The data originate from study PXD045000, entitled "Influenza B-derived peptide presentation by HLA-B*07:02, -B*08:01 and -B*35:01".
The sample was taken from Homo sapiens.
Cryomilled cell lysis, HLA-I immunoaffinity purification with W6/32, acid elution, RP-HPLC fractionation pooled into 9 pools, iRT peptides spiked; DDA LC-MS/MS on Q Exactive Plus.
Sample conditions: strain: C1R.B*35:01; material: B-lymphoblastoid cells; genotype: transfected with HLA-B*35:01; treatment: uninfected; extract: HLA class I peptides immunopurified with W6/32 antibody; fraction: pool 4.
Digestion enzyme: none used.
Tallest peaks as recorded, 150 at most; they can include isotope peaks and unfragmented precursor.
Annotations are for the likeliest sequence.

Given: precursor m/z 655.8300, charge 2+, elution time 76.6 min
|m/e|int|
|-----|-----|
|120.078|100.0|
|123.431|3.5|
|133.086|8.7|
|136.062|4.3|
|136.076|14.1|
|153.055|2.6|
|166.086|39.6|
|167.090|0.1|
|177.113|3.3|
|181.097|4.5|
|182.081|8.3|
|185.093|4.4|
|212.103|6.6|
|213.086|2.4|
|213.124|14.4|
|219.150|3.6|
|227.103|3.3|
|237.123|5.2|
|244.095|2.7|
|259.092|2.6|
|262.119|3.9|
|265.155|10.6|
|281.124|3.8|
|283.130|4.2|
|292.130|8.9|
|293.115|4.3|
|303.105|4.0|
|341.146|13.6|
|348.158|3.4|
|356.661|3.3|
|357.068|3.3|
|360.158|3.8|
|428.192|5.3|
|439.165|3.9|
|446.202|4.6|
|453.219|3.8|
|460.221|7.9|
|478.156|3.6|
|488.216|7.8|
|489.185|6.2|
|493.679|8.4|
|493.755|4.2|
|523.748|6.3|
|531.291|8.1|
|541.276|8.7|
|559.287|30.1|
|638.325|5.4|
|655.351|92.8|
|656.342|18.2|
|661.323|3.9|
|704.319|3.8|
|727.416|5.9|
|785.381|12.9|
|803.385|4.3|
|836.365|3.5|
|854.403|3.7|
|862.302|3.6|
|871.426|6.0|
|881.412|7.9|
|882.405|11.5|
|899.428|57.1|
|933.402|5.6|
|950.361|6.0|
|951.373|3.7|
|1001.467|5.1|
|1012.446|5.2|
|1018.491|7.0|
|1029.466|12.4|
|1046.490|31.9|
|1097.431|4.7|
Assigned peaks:
- y1 +F, 166.086
- y2 +V, 265.155
- b5, 559.287
- b7 +PE, 785.381
- b8 +N, 899.428
- b9 +F, 1046.490
- b5-H2O, 541.276
- b6-H2O, 638.325
- b8-H2O, 881.412
- b8-NH3, 882.405
- b9-NH3, 1029.466
- a5, 531.291
- a8, 871.426
- internal PN, 212.103
- internal PE, 227.103
- internal EN, 244.095
- internal NF, 262.119
- internal PEN, 341.146
- internal PNSF, 446.202
- internal FPEN, 488.216
- immonium F, 120.078
- y1 isotope, 167.090
Rank 1: LPNSFPENFVF - 0.95
Modifications: none
Formula: C64H87N13O17
Monoisotopic mass: 1309.6343 Da
Precursor error: +8.5 ppm
Matched intensity: 53%
Cleavages seen: 5 of 10
Species: Homo sapiens